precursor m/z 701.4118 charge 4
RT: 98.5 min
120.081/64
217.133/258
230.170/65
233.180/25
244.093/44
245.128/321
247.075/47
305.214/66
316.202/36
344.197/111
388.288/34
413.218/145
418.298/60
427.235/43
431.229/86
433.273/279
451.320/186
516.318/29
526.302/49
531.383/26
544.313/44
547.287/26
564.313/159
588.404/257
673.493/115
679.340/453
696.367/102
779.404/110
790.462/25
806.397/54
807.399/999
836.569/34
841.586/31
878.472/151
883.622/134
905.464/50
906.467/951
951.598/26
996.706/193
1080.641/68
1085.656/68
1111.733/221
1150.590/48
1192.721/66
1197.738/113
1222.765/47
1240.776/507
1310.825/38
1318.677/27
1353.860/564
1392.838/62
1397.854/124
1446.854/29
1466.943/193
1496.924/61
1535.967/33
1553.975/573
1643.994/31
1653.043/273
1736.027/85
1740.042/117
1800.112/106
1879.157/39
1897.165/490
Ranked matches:
* (tmtpro)-QMDQVPFVSLIEDLK(tmtpro)K(tmtpro) [very strong]
Modified residues: a TMTpro tag on the N-terminus, a TMTpro tag on K15 and a TMTpro tag on K16; Backbone bonds with an ion: 15 of 15; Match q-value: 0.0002; Measured neutral mass: 2801.618 Da; Residues the ladder does not order: none
Identified fragments: 120.081 (imm F) | 217.133 (int(PF-CO)) | 244.093 (int(DQ)) | 245.128 (int(PF)) | 247.075 (int(MD)) | 305.214 (whole tag) | 344.197 (int(VPF)) | 431.229 (int(PFVS)) | 433.273 (b(1)) | 451.320 (y(1)) | 544.313 (int(PFVSL)) | 547.287 (b(2)-NH3) | 564.313 (b(2)) | 679.340 (b(3)) | 779.404 (a(4)) | 790.462 (int(EDLK(tmtpro))) | 807.399 (b(4)) | 878.472 (a(5)) | 883.622 (y(2)) | 906.467 (b(5)) | 996.706 (y(3)) | 1111.733 (y(4)) | 1150.590 (b(7)) | 1222.765 (y(5)-H2O) | 1240.776 (y(5)) | 1318.677 (b(9)-H2O) | 1353.860 (y(6)) | 1466.943 (y(7)) | 1535.967 (y(8)-H2O) | 1553.975 (y(8)) | 1653.043 (y(9)) | 1800.112 (y(10)) | 1879.157 (y(11)-H2O) | 1897.165 (y(11))

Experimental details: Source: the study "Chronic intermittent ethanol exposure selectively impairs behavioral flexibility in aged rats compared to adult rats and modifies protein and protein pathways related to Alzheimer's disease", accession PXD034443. Sample origin: Rattus norvegicus. Young adult (8 weeks) and aged (70 weeks) rats received ethanol or water by gavage every other day ten times, then were tested for spatial memory and behavioral flexibility. Hippocampal proteomes and phosphoproteomes were compared between ethanol- and water-treated rats within each age group using TMTpro multiplexing, with one plex per age group fractionated into many runs. Sample conditions: material: hippocampus; time: young adult (8 weeks old at start); tmt mix: ethanol gavage and water gavage rats; fraction: 13. Proteins were cut into peptides with trypsin. Instrument used: Q Exactive HF.